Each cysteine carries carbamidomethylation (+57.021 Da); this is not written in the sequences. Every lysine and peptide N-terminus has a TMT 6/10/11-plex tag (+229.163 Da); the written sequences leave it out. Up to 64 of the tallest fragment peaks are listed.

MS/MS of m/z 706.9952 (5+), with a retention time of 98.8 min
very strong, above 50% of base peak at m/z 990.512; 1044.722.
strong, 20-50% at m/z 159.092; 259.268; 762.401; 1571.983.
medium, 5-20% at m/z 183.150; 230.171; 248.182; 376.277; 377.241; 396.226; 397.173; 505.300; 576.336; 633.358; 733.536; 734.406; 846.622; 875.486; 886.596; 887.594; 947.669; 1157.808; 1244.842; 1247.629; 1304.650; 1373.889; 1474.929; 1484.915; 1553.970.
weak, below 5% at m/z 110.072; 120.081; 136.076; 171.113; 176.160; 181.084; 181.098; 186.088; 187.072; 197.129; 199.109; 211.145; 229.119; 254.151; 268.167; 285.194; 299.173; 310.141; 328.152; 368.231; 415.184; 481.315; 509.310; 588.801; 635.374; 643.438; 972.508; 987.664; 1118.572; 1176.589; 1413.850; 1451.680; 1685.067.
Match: FQAGELDWAGM[+15.9949]PLGQLPTESLPTLKK [99%]
Elemental formula: C153[13C]12H263N34[15N]3O45S
Precursor mass error: -1.9 ppm
Explained intensity: 78%
Bond coverage: 22 of 25
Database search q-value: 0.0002
Protein: Oligopeptide-binding protein OppA (oppA, P24141)
Peaks accounted for: [(120.08, "imm(F)"), (159.09, "imm(W)"), (171.11, "internal LG"), (181.10, "internal PT-H2O"), (183.15, "internal PL-CO"), (186.09, "internal GQ"), (187.07, "internal GE"), (199.11, "internal PT"), (211.15, "internal PL"), (229.12, "internal LD"), (230.17, "intact tag"), (268.17, "internal PLG"), (299.17, "internal LGQ"), (310.14, "internal PTE-H2O"), (328.15, "internal PTE"), (376.28, "y1"), (377.24, "b1"), (396.23, "internal PLGQ"), (415.18, "internal GELD"), (505.30, "b2"), (509.31, "internal PLGQL"), (576.34, "b3"), (633.36, "b4"), (733.54, "y2"), (734.41, "a5"), (762.40, "b5"), (846.62, "y3"), (875.49, "b6"), (947.67, "y4"), (972.51, "b7-H2O"), (990.51, "b7"), (1044.72, "y5"), (1157.81, "y6"), (1176.59, "b8"), (1244.84, "y7"), (1247.63, "b9"), (1304.65, "b10"), (1373.89, "y8"), (1451.68, "b11"), (1474.93, "y9"), (1553.97, "y10-H2O"), (1571.98, "y10"), (1685.07, "y11")]

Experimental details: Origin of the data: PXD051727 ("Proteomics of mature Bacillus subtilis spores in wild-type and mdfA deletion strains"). Species: Bacillus subtilis PY79. Conditions of this sample: strain: PY79; material: mature spores; extract: high pH reversed-phase peptide fraction; fraction: 7. Enzyme used for proteolysis: trypsin. The experiment used Orbitrap Fusion as its mass spectrometer.